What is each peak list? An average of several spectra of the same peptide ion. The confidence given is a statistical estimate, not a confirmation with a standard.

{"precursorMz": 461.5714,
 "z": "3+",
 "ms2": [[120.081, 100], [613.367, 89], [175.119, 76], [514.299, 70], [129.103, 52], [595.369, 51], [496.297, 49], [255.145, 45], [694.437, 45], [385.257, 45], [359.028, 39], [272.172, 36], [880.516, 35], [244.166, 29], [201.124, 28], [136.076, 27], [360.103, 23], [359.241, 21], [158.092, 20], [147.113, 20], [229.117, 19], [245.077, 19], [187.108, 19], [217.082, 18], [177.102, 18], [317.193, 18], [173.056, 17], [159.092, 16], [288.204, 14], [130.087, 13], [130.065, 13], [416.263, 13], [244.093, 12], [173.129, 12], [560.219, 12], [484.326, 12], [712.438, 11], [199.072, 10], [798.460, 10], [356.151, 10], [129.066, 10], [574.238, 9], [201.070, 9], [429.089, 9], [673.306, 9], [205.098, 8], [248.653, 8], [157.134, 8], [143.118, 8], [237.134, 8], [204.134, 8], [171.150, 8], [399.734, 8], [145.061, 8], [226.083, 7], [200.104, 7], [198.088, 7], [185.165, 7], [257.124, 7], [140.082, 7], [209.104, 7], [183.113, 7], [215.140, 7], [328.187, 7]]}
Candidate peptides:
1) MN(deam)GAQWVVHALR, probability 99%
Mods: deamidation on N2; Bond coverage: 7 of 11; Order not fixed by the main ion series: M1-Q5
Labelled peaks: y1-NH3 158.092, imm(W) 159.092, y1 175.119, int. N(deam)GA 244.093, y4++ 248.653, int. GAQ 257.124, y2 288.204, y3 359.241, y4 496.297, y5 595.369, y6 694.437, y7 880.516

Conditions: The specimen is from Escherichia coli. Fragmented by HCD.